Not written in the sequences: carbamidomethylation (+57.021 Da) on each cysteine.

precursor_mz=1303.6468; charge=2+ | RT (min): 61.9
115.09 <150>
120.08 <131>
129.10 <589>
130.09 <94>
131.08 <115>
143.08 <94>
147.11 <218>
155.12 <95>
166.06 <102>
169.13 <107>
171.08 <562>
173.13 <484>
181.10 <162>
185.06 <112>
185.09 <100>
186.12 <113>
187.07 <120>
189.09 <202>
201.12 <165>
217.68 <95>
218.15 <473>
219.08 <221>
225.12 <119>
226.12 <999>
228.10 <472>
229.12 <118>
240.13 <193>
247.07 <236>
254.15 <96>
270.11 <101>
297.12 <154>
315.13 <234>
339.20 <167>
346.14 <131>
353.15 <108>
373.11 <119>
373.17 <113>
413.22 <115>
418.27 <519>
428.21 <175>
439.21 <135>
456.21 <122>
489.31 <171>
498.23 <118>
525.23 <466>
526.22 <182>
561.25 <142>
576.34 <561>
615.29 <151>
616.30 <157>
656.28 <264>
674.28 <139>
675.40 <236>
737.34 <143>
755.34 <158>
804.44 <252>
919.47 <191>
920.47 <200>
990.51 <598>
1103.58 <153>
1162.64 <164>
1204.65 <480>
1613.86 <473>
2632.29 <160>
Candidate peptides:
- STGSIDMVDSPQLATLADEVSASLAK (confidence 0.99)
Modifications: none; Formula: C109H184N28O43S; Calculated mass: 2605.2793 Da; Mass error: -0.1 ppm; Matched intensity: 63%; Taxon: Homo sapiens; Measured neutral mass: 2605.279 Da; Order not fixed by the main ion series: S1-T2, G3-D6, M7-S10, P11-A14, S23-L24
Fragment annotation: {"147.11": "y1", "218.15": "y2", "418.27": "y4", "489.31": "y5", "576.34": "y6", "675.40": "y7", "804.44": "y8", "919.47": "y9", "990.51": "y10", "1103.58": "y11", "1204.65": "y12", "1613.86": "y16", "189.09": "b2", "561.25": "b6", "129.10": "y1-H2O", "130.09": "y1-NH3", "201.12": "y2-NH3", "171.08": "b2-H2O", "228.10": "b3-H2O", "315.13": "b4-H2O", "428.21": "b5-H2O", "674.28": "b7-H2O", "185.09": "int SP", "187.07": "int AD", "219.08": "int DM-CO", "226.12": "int PQ", "229.12": "int ID", "247.07": "int DM", "339.20": "int PQL", "346.14": "int DMV"}

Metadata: Taxon: Homo sapiens. The fragments were produced by HCD.